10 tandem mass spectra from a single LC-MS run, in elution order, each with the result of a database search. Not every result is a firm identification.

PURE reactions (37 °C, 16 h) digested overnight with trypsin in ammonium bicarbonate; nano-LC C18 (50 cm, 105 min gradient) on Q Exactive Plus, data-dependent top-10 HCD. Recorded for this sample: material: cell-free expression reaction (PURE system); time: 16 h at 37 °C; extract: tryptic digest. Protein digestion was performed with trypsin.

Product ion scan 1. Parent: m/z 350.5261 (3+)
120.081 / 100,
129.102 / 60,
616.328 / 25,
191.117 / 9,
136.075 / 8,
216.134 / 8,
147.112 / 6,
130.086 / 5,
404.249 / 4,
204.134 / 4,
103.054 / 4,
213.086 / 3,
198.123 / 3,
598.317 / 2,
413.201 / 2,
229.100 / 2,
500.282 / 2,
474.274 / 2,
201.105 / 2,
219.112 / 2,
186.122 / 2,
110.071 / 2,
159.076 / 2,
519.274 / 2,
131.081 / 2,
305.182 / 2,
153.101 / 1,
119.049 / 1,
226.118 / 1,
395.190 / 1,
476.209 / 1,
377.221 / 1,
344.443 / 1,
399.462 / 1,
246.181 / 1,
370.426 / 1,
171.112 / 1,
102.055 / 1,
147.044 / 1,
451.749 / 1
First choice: FASKPDVTGK (confidence 75%)
Neutral mass: 1048.556 Da
Peak labels:
120.081 / 100 imm F,
129.102 / 60 y1-H2O,
616.328 / 25 y6,
191.117 / 9 a2,
136.075 / 8 unassigned,
216.134 / 8 SK internal,
147.112 / 6 y1,
130.086 / 5 y1-NH3,
404.249 / 4 y4,
204.134 / 4 y2,
103.054 / 4 unassigned,
213.086 / 3 PD internal,
198.123 / 3 SK-H2O internal,
598.317 / 2 y6-H2O,
413.201 / 2 PDVT internal,
229.100 / 2 unassigned,
500.282 / 2 unassigned,
474.274 / 2 unassigned,
201.105 / 2 unassigned,
219.112 / 2 b2,
186.122 / 2 y2-H2O,
110.071 / 2 unassigned,
159.076 / 2 AS internal,
519.274 / 2 y5,
131.081 / 2 AS-CO internal,
305.182 / 2 y3,
153.101 / 1 unassigned,
119.049 / 1 unassigned,
226.118 / 1 unassigned,
395.190 / 1 unassigned,
476.209 / 1 unassigned,
377.221 / 1 unassigned,
344.443 / 1 unassigned,
399.462 / 1 unassigned,
246.181 / 1 unassigned,
370.426 / 1 unassigned,
171.112 / 1 unassigned,
102.055 / 1 unassigned,
147.044 / 1 unassigned,
451.749 / 1 y9++

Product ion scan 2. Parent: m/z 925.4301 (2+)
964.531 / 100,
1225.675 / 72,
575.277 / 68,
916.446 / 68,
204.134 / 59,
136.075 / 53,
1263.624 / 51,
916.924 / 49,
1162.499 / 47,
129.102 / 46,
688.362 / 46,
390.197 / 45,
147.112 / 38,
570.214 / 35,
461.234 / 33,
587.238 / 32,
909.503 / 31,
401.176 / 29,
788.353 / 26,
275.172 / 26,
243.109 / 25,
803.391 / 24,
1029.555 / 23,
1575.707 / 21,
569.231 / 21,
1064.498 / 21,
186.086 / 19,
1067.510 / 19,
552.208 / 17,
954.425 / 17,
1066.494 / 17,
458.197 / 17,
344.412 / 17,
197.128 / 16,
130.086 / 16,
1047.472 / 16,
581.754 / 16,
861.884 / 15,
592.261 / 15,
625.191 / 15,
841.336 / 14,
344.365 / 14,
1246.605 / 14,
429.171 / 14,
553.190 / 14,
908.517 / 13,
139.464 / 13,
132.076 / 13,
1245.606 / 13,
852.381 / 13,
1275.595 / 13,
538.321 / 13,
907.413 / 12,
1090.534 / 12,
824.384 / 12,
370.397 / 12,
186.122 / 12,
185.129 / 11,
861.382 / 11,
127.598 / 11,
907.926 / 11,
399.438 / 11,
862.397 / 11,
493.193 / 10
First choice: ASNQGEPVILDINADAGK, carrying a calcium ion in place of two protons (+37.947 Da) at an undetermined site (confidence 90%)
Protein match: Septum site-determining protein MinD (minD, P0AEZ5)
Neutral mass: 1848.846 Da
Peak labels:
964.531 / 100 unassigned,
1225.675 / 72 y12,
575.277 / 68 y6,
916.446 / 68 unassigned,
204.134 / 59 y2,
136.075 / 53 unassigned,
1263.624 / 51 unassigned,
916.924 / 49 precursor-NH3++,
1162.499 / 47 b11,
129.102 / 46 y1-H2O,
688.362 / 46 y7,
390.197 / 45 y4,
147.112 / 38 y1,
570.214 / 35 unassigned,
461.234 / 33 y5,
587.238 / 32 unassigned,
909.503 / 31 unassigned,
401.176 / 29 b4,
788.353 / 26 unassigned,
275.172 / 26 y3,
243.109 / 25 NQ internal,
803.391 / 24 y8,
1029.555 / 23 y10,
1575.707 / 21 b15,
569.231 / 21 unassigned,
1064.498 / 21 unassigned,
186.086 / 19 QG internal,
1067.510 / 19 unassigned,
552.208 / 17 unassigned,
954.425 / 17 unassigned,
1066.494 / 17 unassigned,
458.197 / 17 b5,
344.412 / 17 unassigned,
197.128 / 16 PV internal,
130.086 / 16 y1-NH3,
1047.472 / 16 b10,
581.754 / 16 unassigned,
861.884 / 15 unassigned,
592.261 / 15 unassigned,
625.191 / 15 b6,
841.336 / 14 unassigned,
344.365 / 14 unassigned,
1246.605 / 14 unassigned,
429.171 / 14 unassigned,
553.190 / 14 unassigned,
908.517 / 13 unassigned,
139.464 / 13 unassigned,
132.076 / 13 unassigned,
1245.606 / 13 unassigned,
852.381 / 13 unassigned,
1275.595 / 13 b12,
538.321 / 13 PVILD internal,
907.413 / 12 unassigned,
1090.534 / 12 unassigned,
824.384 / 12 unassigned,
370.397 / 12 unassigned,
186.122 / 12 y2-H2O,
185.129 / 11 unassigned,
861.382 / 11 unassigned,
127.598 / 11 unassigned,
907.926 / 11 unassigned,
399.438 / 11 unassigned,
862.397 / 11 unassigned,
493.193 / 10 unassigned

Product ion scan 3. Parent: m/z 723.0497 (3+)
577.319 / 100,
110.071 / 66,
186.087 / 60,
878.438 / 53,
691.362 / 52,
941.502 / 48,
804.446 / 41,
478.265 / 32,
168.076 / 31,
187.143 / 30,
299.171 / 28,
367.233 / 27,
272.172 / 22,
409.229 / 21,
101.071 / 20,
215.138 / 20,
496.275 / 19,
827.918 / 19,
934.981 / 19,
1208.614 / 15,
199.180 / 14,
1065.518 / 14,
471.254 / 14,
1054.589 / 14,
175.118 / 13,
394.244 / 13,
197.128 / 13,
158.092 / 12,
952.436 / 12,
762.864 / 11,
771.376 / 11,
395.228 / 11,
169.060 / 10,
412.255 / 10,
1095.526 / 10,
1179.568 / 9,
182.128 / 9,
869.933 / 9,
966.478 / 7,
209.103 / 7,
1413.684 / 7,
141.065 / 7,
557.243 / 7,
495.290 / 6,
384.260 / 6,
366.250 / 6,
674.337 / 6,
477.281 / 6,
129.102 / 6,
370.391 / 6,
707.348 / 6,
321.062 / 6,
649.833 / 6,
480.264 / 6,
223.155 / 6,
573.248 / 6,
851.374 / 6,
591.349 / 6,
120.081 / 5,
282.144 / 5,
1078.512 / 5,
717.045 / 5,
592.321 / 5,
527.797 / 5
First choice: QGLITLQDDELHINPVHS[Dehydrated]R (confidence 85%)
Protein match: Glycerol-3-phosphate acyltransferase (plsB, P58130)
Neutral mass: 2166.127 Da
Peak labels:
577.319 / 100 y5,
110.071 / 66 imm H,
186.087 / 60 b2,
878.438 / 53 y15++,
691.362 / 52 y6,
941.502 / 48 y8,
804.446 / 41 y7,
478.265 / 32 unassigned,
168.076 / 31 b2-H2O,
187.143 / 30 IT-CO internal,
299.171 / 28 b3,
367.233 / 27 unassigned,
272.172 / 22 unassigned,
409.229 / 21 unassigned,
101.071 / 20 a1,
215.138 / 20 IT internal,
496.275 / 19 b5-NH3,
827.918 / 19 y14++,
934.981 / 19 y16++,
1208.614 / 15 b11-H2O,
199.180 / 14 unassigned,
1065.518 / 14 unassigned,
471.254 / 14 y8++,
1054.589 / 14 y9,
175.118 / 13 y1,
394.244 / 13 b4-H2O,
197.128 / 13 PV internal,
158.092 / 12 a2,
952.436 / 12 unassigned,
762.864 / 11 y13-NH3++,
771.376 / 11 y13++,
395.228 / 11 b4-NH3,
169.060 / 10 b2-NH3,
412.255 / 10 b4,
1095.526 / 10 b10-H2O,
1179.568 / 9 unassigned,
182.128 / 9 unassigned,
869.933 / 9 y15-NH3++,
966.478 / 7 b9-H2O,
209.103 / 7 unassigned,
1413.684 / 7 y12,
141.065 / 7 unassigned,
557.243 / 7 unassigned,
495.290 / 6 b5-H2O,
384.260 / 6 a4,
366.250 / 6 unassigned,
674.337 / 6 y6-NH3,
477.281 / 6 unassigned,
129.102 / 6 unassigned,
370.391 / 6 unassigned,
707.348 / 6 y12++,
321.062 / 6 unassigned,
649.833 / 6 y11++,
480.264 / 6 y4,
223.155 / 6 unassigned,
573.248 / 6 unassigned,
851.374 / 6 unassigned,
591.349 / 6 unassigned,
120.081 / 5 unassigned,
282.144 / 5 b3-NH3,
1078.512 / 5 unassigned,
717.045 / 5 precursor-H2O+++,
592.321 / 5 y10++,
527.797 / 5 y9++

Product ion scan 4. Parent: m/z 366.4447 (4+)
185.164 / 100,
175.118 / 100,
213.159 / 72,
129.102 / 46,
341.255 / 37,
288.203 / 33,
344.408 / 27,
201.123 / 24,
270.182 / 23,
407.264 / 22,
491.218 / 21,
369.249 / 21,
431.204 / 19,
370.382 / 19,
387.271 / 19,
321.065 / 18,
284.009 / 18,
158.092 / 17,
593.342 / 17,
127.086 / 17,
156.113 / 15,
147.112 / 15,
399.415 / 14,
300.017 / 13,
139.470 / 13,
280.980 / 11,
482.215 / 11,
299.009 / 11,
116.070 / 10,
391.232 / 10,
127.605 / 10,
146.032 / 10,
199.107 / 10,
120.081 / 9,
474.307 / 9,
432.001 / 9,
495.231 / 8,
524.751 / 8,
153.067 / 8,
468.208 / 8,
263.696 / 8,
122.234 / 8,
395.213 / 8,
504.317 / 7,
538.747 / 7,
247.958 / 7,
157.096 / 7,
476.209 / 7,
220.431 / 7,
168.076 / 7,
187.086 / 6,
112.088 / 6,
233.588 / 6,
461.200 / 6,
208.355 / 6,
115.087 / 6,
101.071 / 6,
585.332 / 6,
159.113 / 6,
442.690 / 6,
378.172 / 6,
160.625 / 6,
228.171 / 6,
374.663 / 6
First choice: LVGVIPEDQSVLR with a calcium ion in place of two protons (+37.947 Da); the site is not settled (confidence 90%)
Protein match: Septum site-determining protein MinD (minD, P0AEZ5)
Neutral mass: 1461.750 Da
Peak labels:
185.164 / 100 a2,
175.118 / 100 y1,
213.159 / 72 b2,
129.102 / 46 VG-CO internal,
341.255 / 37 a4,
288.203 / 33 y2,
344.408 / 27 unassigned,
201.123 / 24 unassigned,
270.182 / 23 b3,
407.264 / 22 unassigned,
491.218 / 21 y8++,
369.249 / 21 b4,
431.204 / 19 unassigned,
370.382 / 19 unassigned,
387.271 / 19 y3,
321.065 / 18 unassigned,
284.009 / 18 unassigned,
158.092 / 17 y1-NH3,
593.342 / 17 unassigned,
127.086 / 17 unassigned,
156.113 / 15 unassigned,
147.112 / 15 unassigned,
399.415 / 14 unassigned,
300.017 / 13 unassigned,
139.470 / 13 unassigned,
280.980 / 11 unassigned,
482.215 / 11 y8-H2O++,
299.009 / 11 unassigned,
116.070 / 10 unassigned,
391.232 / 10 unassigned,
127.605 / 10 unassigned,
146.032 / 10 unassigned,
199.107 / 10 unassigned,
120.081 / 9 unassigned,
474.307 / 9 y4,
432.001 / 9 unassigned,
495.231 / 8 unassigned,
524.751 / 8 unassigned,
153.067 / 8 unassigned,
468.208 / 8 unassigned,
263.696 / 8 unassigned,
122.234 / 8 unassigned,
395.213 / 8 unassigned,
504.317 / 7 unassigned,
538.747 / 7 y9-H2O++,
247.958 / 7 unassigned,
157.096 / 7 VG internal,
476.209 / 7 unassigned,
220.431 / 7 unassigned,
168.076 / 7 unassigned,
187.086 / 6 unassigned,
112.088 / 6 imm R-NH3,
233.588 / 6 unassigned,
461.200 / 6 unassigned,
208.355 / 6 unassigned,
115.087 / 6 unassigned,
101.071 / 6 imm Q,
585.332 / 6 y5-NH3,
159.113 / 6 unassigned,
442.690 / 6 y7++,
378.172 / 6 y6++,
160.625 / 6 unassigned,
228.171 / 6 unassigned,
374.663 / 6 unassigned

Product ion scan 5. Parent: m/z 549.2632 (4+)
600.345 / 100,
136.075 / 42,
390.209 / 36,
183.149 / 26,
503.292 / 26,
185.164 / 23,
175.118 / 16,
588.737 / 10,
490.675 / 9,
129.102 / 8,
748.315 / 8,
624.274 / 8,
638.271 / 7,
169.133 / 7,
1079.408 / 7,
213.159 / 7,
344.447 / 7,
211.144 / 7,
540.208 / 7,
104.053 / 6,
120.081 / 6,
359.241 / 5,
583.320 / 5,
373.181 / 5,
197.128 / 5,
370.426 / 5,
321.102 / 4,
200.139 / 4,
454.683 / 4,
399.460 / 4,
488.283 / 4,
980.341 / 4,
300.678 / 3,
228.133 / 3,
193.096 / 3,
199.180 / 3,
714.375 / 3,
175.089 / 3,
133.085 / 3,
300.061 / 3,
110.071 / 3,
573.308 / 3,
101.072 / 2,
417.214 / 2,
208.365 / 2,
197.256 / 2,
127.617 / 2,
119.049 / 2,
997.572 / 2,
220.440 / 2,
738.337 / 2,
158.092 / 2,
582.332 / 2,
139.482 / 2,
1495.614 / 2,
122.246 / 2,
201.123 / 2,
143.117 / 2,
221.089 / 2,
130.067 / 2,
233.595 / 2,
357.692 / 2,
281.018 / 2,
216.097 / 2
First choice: MAQENPGVDVPVYGVPINTR with a calcium ion in place of two protons (+37.947 Da) (unlocalised) (confidence 40%)
Neutral mass: 2193.024 Da
Peak labels:
600.345 / 100 y5,
136.075 / 42 imm Y,
390.209 / 36 y3,
183.149 / 26 PI-CO internal,
503.292 / 26 y4,
185.164 / 23 unassigned,
175.118 / 16 y1,
588.737 / 10 unassigned,
490.675 / 9 unassigned,
129.102 / 8 unassigned,
748.315 / 8 unassigned,
624.274 / 8 unassigned,
638.271 / 7 unassigned,
169.133 / 7 VP-CO internal,
1079.408 / 7 b10,
213.159 / 7 unassigned,
344.447 / 7 unassigned,
211.144 / 7 PI internal,
540.208 / 7 unassigned,
104.053 / 6 imm M,
120.081 / 6 unassigned,
359.241 / 5 unassigned,
583.320 / 5 y5-NH3,
373.181 / 5 y3-NH3,
197.128 / 5 VP internal,
370.426 / 5 unassigned,
321.102 / 4 unassigned,
200.139 / 4 IN-CO internal,
454.683 / 4 unassigned,
399.460 / 4 unassigned,
488.283 / 4 unassigned,
980.341 / 4 b9,
300.678 / 3 y5++,
228.133 / 3 IN internal,
193.096 / 3 YG-CO internal,
199.180 / 3 unassigned,
714.375 / 3 unassigned,
175.089 / 3 a2,
133.085 / 3 unassigned,
300.061 / 3 unassigned,
110.071 / 3 unassigned,
573.308 / 3 unassigned,
101.072 / 2 imm Q,
417.214 / 2 PVYG internal,
208.365 / 2 unassigned,
197.256 / 2 unassigned,
127.617 / 2 unassigned,
119.049 / 2 unassigned,
997.572 / 2 unassigned,
220.440 / 2 unassigned,
738.337 / 2 unassigned,
158.092 / 2 y1-NH3,
582.332 / 2 y5-H2O,
139.482 / 2 unassigned,
1495.614 / 2 b14,
122.246 / 2 unassigned,
201.123 / 2 unassigned,
143.117 / 2 unassigned,
221.089 / 2 YG internal,
130.067 / 2 unassigned,
233.595 / 2 unassigned,
357.692 / 2 unassigned,
281.018 / 2 unassigned,
216.097 / 2 NT internal

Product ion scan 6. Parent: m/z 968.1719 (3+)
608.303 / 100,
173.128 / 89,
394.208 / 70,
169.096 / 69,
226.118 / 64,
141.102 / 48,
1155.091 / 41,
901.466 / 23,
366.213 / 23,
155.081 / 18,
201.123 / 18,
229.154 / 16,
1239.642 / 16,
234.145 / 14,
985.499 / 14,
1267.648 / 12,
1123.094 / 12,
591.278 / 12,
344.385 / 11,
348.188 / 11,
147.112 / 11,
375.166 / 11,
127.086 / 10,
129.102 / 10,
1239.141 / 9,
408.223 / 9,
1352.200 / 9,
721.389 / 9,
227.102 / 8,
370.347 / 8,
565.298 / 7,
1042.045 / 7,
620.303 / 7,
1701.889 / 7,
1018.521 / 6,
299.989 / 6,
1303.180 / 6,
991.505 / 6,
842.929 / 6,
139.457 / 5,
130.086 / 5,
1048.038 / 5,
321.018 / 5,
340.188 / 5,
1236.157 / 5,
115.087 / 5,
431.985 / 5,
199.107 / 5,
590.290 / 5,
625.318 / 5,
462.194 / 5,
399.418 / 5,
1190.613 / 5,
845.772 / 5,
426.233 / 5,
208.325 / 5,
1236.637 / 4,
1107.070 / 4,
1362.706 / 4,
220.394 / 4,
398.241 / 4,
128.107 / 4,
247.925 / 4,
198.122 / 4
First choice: SIPAGPAPELGLDTSRPIM[Oxidation]YVLPYNSK (confidence 70%)
Neutral mass: 2901.494 Da
Peak labels:
608.303 / 100 y5,
173.128 / 89 a2,
394.208 / 70 PAGPA internal,
169.096 / 69 PA internal,
226.118 / 64 PAG internal,
141.102 / 48 PA-CO internal,
1155.091 / 41 y20++,
901.466 / 23 y25+++,
366.213 / 23 unassigned,
155.081 / 18 GP internal,
201.123 / 18 b2,
229.154 / 16 unassigned,
1239.642 / 16 y22++ 13C,
234.145 / 14 y2,
985.499 / 14 y17++,
1267.648 / 12 y23++,
1123.094 / 12 y20-CH4SO++,
591.278 / 12 y5-NH3,
344.385 / 11 unassigned,
348.188 / 11 y3,
147.112 / 11 y1,
375.166 / 11 PYN internal,
127.086 / 10 GP-CO internal,
129.102 / 10 y1-H2O,
1239.141 / 9 y22++,
408.223 / 9 b5-H2O,
1352.200 / 9 unassigned,
721.389 / 9 y6,
227.102 / 8 PE internal,
370.347 / 8 unassigned,
565.298 / 7 PAPELG internal,
1042.045 / 7 b20++,
620.303 / 7 unassigned,
1701.889 / 7 unassigned,
1018.521 / 6 unassigned,
299.989 / 6 unassigned,
1303.180 / 6 y24++,
991.505 / 6 unassigned,
842.929 / 6 y14++,
139.457 / 5 unassigned,
130.086 / 5 y1-NH3,
1048.038 / 5 unassigned,
321.018 / 5 unassigned,
340.188 / 5 PEL internal,
1236.157 / 5 unassigned,
115.087 / 5 unassigned,
431.985 / 5 unassigned,
199.107 / 5 PE-CO internal,
590.290 / 5 y5-H2O,
625.318 / 5 PELGLD internal,
462.194 / 5 PYNS internal,
399.418 / 5 unassigned,
1190.613 / 5 y21++,
845.772 / 5 unassigned,
426.233 / 5 b5,
208.325 / 5 unassigned,
1236.637 / 4 unassigned,
1107.070 / 4 unassigned,
1362.706 / 4 unassigned,
220.394 / 4 unassigned,
398.241 / 4 a5,
128.107 / 4 unassigned,
247.925 / 4 unassigned,
198.122 / 4 unassigned

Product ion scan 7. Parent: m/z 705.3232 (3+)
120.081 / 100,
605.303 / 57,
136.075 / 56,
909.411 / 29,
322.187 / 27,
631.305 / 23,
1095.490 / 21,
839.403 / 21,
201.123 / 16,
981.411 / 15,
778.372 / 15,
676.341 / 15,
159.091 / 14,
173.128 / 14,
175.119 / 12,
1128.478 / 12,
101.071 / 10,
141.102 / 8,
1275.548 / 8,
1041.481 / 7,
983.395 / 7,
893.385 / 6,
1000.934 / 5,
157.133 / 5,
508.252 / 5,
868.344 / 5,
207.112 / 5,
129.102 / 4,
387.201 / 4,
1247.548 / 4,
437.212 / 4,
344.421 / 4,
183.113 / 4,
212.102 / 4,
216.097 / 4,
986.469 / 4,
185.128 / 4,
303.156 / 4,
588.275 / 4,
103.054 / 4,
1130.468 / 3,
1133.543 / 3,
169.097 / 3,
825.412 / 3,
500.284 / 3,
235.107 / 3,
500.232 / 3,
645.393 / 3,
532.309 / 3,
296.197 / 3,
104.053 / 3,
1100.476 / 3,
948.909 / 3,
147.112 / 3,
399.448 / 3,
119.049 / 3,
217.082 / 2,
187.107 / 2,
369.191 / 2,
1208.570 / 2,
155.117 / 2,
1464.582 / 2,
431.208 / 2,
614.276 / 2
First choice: ISQSVDDVDFFYAPADFR with a sodium ion in place of a proton (+21.982 Da) (unlocalised) (confidence 90%)
Protein match: CDP-diacylglycerol--serine O-phosphatidyltransferase PssA (pssA, P23830)
Neutral mass: 2112.948 Da
Peak labels:
120.081 / 100 imm F,
605.303 / 57 y5,
136.075 / 56 imm Y,
909.411 / 29 unassigned,
322.187 / 27 y2,
631.305 / 23 unassigned,
1095.490 / 21 unassigned,
839.403 / 21 y7,
201.123 / 16 b2,
981.411 / 15 b9,
778.372 / 15 unassigned,
676.341 / 15 y6,
159.091 / 14 unassigned,
173.128 / 14 a2,
175.119 / 12 y1,
1128.478 / 12 b10,
101.071 / 10 imm Q,
141.102 / 8 AP-CO internal,
1275.548 / 8 b11,
1041.481 / 7 unassigned,
983.395 / 7 unassigned,
893.385 / 6 y15++,
1000.934 / 5 y17++,
157.133 / 5 unassigned,
508.252 / 5 y4,
868.344 / 5 unassigned,
207.112 / 5 YA-CO internal,
129.102 / 4 unassigned,
387.201 / 4 unassigned,
1247.548 / 4 a11,
437.212 / 4 y3,
344.421 / 4 unassigned,
183.113 / 4 b2-H2O,
212.102 / 4 unassigned,
216.097 / 4 SQ internal,
986.469 / 4 y8,
185.128 / 4 unassigned,
303.156 / 4 y5++,
588.275 / 4 y5-NH3,
103.054 / 4 unassigned,
1130.468 / 3 unassigned,
1133.543 / 3 y9,
169.097 / 3 AP internal,
825.412 / 3 unassigned,
500.284 / 3 unassigned,
235.107 / 3 YA internal,
500.232 / 3 unassigned,
645.393 / 3 unassigned,
532.309 / 3 unassigned,
296.197 / 3 unassigned,
104.053 / 3 unassigned,
1100.476 / 3 unassigned,
948.909 / 3 y16-NH3++,
147.112 / 3 unassigned,
399.448 / 3 unassigned,
119.049 / 3 unassigned,
217.082 / 2 unassigned,
187.107 / 2 SV internal,
369.191 / 2 unassigned,
1208.570 / 2 unassigned,
155.117 / 2 unassigned,
1464.582 / 2 unassigned,
431.208 / 2 unassigned,
614.276 / 2 unassigned

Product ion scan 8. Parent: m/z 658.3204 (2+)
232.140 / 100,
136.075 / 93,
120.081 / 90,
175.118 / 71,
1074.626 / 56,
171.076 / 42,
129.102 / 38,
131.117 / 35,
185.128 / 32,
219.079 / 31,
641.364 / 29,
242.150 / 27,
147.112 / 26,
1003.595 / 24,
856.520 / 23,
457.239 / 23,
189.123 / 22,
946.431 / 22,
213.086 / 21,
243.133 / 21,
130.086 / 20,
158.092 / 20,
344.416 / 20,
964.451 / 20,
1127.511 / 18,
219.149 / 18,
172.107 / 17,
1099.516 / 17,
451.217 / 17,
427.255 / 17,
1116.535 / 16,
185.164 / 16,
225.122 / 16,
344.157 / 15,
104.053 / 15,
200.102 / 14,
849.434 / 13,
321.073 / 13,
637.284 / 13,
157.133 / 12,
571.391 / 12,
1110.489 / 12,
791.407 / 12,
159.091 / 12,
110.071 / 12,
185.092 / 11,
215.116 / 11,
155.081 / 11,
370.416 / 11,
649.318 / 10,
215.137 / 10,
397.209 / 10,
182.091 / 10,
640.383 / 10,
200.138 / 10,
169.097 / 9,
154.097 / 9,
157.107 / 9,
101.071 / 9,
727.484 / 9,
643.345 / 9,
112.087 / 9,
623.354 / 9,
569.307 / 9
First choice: unidentified
Neutral mass: 1314.626 Da

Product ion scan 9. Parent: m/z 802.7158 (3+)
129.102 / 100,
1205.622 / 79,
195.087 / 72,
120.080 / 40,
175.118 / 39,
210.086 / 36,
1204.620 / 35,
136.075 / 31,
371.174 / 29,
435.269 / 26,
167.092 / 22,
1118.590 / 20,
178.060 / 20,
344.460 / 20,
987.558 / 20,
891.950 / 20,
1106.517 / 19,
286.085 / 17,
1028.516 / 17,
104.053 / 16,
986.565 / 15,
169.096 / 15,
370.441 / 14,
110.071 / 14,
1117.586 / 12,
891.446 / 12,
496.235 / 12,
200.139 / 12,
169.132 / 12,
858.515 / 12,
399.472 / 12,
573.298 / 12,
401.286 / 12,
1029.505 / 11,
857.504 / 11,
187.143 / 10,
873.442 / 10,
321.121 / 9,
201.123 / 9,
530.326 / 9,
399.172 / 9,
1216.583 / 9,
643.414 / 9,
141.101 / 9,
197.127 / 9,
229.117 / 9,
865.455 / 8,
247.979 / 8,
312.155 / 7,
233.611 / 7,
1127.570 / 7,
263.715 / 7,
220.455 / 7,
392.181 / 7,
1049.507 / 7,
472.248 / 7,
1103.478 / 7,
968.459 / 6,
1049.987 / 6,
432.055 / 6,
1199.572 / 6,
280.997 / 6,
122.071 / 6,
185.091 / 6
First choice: GHNYSLEALLAGNYLMADLFR plus a potassium ion in place of a proton (+37.956 Da), site not determined (confidence 40%)
Neutral mass: 2405.126 Da
Peak labels:
129.102 / 100 unassigned,
1205.622 / 79 unassigned,
195.087 / 72 b2,
120.080 / 40 imm F,
175.118 / 39 y1,
210.086 / 36 unassigned,
1204.620 / 35 unassigned,
136.075 / 31 imm Y,
371.174 / 29 unassigned,
435.269 / 26 y3,
167.092 / 22 a2,
1118.590 / 20 unassigned,
178.060 / 20 unassigned,
344.460 / 20 unassigned,
987.558 / 20 unassigned,
891.950 / 20 unassigned,
1106.517 / 19 y19++,
286.085 / 17 unassigned,
1028.516 / 17 y8,
104.053 / 16 imm M,
986.565 / 15 unassigned,
169.096 / 15 unassigned,
370.441 / 14 unassigned,
110.071 / 14 imm H,
1117.586 / 12 unassigned,
891.446 / 12 unassigned,
496.235 / 12 unassigned,
200.139 / 12 unassigned,
169.132 / 12 unassigned,
858.515 / 12 unassigned,
399.472 / 12 unassigned,
573.298 / 12 unassigned,
401.286 / 12 unassigned,
1029.505 / 11 unassigned,
857.504 / 11 unassigned,
187.143 / 10 unassigned,
873.442 / 10 unassigned,
321.121 / 9 unassigned,
201.123 / 9 unassigned,
530.326 / 9 unassigned,
399.172 / 9 unassigned,
1216.583 / 9 unassigned,
643.414 / 9 unassigned,
141.101 / 9 unassigned,
197.127 / 9 unassigned,
229.117 / 9 unassigned,
865.455 / 8 y7,
247.979 / 8 unassigned,
312.155 / 7 unassigned,
233.611 / 7 unassigned,
1127.570 / 7 unassigned,
263.715 / 7 unassigned,
220.455 / 7 unassigned,
392.181 / 7 unassigned,
1049.507 / 7 y18++,
472.248 / 7 unassigned,
1103.478 / 7 unassigned,
968.459 / 6 unassigned,
1049.987 / 6 unassigned,
432.055 / 6 unassigned,
1199.572 / 6 y10,
280.997 / 6 unassigned,
122.071 / 6 unassigned,
185.091 / 6 unassigned

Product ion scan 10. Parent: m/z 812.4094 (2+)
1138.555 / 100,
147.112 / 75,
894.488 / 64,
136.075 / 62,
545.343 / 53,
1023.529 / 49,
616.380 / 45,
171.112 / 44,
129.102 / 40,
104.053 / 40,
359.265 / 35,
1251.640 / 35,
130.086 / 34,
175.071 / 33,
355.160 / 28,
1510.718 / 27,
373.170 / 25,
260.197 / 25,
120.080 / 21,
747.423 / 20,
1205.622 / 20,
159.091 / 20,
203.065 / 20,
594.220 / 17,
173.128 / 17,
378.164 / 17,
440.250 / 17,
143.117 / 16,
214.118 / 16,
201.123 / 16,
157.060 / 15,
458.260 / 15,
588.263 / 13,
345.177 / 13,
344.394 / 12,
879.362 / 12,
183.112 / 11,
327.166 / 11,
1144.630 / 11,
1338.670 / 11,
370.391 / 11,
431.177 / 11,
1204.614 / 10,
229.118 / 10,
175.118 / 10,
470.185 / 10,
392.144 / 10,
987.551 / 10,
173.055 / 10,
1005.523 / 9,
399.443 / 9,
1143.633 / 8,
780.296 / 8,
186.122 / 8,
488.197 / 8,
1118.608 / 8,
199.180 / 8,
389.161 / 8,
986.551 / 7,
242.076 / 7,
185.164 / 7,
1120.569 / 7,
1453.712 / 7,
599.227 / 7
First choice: IGN[Deamidated]SLDEFMAWVLK (confidence 99%)
Protein match: DNA polymerase (2, P03680)
Neutral mass: 1622.804 Da
Peak labels:
1138.555 / 100 y9,
147.112 / 75 y1,
894.488 / 64 y7,
136.075 / 62 unassigned,
545.343 / 53 y4,
1023.529 / 49 y8,
616.380 / 45 y5,
171.112 / 44 b2,
129.102 / 40 y1-H2O,
104.053 / 40 imm M,
359.265 / 35 y3,
1251.640 / 35 y10,
130.086 / 34 y1-NH3,
175.071 / 33 N[Deamidated]S-CO internal,
355.160 / 28 b4-H2O,
1510.718 / 27 y13,
373.170 / 25 b4,
260.197 / 25 y2,
120.080 / 21 imm F,
747.423 / 20 y6,
1205.622 / 20 unassigned,
159.091 / 20 imm W,
203.065 / 20 N[Deamidated]S internal,
594.220 / 17 unassigned,
173.128 / 17 SL-CO internal,
378.164 / 17 unassigned,
440.250 / 17 unassigned,
143.117 / 16 a2,
214.118 / 16 unassigned,
201.123 / 16 SL internal,
157.060 / 15 unassigned,
458.260 / 15 unassigned,
588.263 / 13 unassigned,
345.177 / 13 a4,
344.394 / 12 unassigned,
879.362 / 12 unassigned,
183.112 / 11 SL-H2O internal,
327.166 / 11 unassigned,
1144.630 / 11 unassigned,
1338.670 / 11 y11,
370.391 / 11 unassigned,
431.177 / 11 N[Deamidated]SLD internal,
1204.614 / 10 unassigned,
229.118 / 10 LD internal,
175.118 / 10 unassigned,
470.185 / 10 unassigned,
392.144 / 10 DEF internal,
987.551 / 10 unassigned,
173.055 / 10 GN[Deamidated] internal,
1005.523 / 9 y8-H2O,
399.443 / 9 unassigned,
1143.633 / 8 unassigned,
780.296 / 8 unassigned,
186.122 / 8 unassigned,
488.197 / 8 unassigned,
1118.608 / 8 unassigned,
199.180 / 8 unassigned,
389.161 / 8 MAW internal,
986.551 / 7 unassigned,
242.076 / 7 unassigned,
185.164 / 7 unassigned,
1120.569 / 7 unassigned,
1453.712 / 7 unassigned,
599.227 / 7 unassigned